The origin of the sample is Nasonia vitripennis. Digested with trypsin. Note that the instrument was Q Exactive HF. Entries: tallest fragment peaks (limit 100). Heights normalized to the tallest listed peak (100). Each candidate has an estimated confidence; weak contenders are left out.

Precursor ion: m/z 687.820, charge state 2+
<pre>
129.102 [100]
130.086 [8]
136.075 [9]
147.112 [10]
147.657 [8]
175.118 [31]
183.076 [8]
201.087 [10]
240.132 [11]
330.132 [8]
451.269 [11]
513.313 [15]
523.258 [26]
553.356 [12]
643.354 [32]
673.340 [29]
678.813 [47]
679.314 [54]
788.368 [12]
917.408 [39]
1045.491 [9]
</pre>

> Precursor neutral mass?
(m/z − 1.00728) × 2 = 1373.625 Da.

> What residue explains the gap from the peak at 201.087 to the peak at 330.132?
The step is 129.045; glutamate (E) has residue mass 129.043 and matches it.

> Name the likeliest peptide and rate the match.
EAEKEDC[+57.0215]PQIR [0.99]

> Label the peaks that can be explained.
[(175.118, "y(1)"), (183.076, "b(2)-H2O"), (201.087, "b(2)"), (330.132, "b(3)"), (513.313, "y(4)"), (523.258, "y(8)++"), (673.340, "y(5)"), (678.813, "prec-H2O++"), (679.314, "prec-NH3++"), (788.368, "y(6)"), (917.408, "y(7)"), (1045.491, "y(8)")]